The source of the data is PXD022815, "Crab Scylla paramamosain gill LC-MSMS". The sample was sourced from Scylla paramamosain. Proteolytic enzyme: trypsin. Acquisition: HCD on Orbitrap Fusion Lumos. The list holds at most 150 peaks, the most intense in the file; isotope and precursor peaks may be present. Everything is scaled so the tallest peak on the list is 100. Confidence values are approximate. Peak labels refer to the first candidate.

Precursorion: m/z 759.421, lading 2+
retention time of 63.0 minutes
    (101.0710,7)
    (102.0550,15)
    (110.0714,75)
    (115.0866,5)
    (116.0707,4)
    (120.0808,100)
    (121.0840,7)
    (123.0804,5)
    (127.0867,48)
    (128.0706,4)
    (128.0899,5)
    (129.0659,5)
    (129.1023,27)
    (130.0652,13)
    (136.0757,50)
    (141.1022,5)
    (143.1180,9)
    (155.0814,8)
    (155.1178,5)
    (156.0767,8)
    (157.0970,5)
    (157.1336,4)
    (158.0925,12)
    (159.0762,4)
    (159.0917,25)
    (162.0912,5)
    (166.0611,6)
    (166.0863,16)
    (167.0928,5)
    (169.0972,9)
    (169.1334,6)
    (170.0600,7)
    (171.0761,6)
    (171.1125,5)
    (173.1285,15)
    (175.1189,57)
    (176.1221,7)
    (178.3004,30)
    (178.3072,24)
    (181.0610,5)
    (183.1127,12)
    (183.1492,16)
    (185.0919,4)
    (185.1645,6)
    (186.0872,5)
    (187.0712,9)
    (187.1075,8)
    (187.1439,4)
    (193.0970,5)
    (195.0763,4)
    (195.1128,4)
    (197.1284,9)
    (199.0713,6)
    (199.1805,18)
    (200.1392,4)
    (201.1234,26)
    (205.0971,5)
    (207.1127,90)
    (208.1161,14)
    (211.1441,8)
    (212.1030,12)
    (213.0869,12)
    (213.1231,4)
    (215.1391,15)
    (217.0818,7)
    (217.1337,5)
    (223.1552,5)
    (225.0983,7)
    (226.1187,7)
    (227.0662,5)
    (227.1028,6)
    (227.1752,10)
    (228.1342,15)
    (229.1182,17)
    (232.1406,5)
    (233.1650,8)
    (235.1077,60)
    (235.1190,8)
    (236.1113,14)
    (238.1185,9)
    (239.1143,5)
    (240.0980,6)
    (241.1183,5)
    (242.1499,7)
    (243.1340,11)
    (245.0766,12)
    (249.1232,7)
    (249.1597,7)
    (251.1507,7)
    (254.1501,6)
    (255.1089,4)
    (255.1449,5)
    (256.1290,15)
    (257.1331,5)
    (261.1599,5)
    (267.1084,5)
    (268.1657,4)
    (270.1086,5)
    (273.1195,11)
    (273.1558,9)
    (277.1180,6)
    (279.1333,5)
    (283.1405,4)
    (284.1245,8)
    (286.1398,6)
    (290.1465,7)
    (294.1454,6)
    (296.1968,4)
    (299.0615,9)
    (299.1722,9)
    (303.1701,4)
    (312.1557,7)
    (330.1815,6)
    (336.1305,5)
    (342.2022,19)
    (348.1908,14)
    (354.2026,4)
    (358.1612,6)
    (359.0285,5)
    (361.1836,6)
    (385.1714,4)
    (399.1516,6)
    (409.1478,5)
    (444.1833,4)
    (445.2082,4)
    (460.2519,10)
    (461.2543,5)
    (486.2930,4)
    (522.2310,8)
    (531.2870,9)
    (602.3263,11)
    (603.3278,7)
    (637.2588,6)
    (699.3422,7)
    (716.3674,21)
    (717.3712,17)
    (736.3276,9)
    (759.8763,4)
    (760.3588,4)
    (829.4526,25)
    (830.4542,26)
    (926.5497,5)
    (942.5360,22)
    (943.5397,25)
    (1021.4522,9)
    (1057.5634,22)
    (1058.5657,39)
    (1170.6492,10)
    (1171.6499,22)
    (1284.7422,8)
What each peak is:
- y1, 175.12
- y2, 290.15
- y4, 460.25
- y5, 531.29
- y6, 602.33
- y7, 716.37
- y8, 829.45
- y9, 942.54
- y10, 1057.56
- y11, 1170.65
- b2, 235.11
- b3, 348.19
- y1-NH3, 158.09
- y2-NH3, 273.12
- y7-NH3, 699.34
- b3-H2O, 330.18
- a2, 207.11
- internal AGL, 242.15
- internal GLD, 286.14
- internal LNA, 299.17
- internal LLD, 342.20
- Imm-F, 120.08
- Imm-F 13C, 121.08
- y1 13C, 176.12
- a2 13C, 208.12
- b2 13C, 236.11
- y4 13C, 461.25
- y6 13C, 603.33
- y7 13C, 717.37
- y8 13C, 830.45
- y9 13C, 943.54
Possible sequences:
#1 SFLLDILNAAGLDR (99%)
Formula: C68H112N18O21
Explained intensity: 37%
Bond coverage: 11 of 13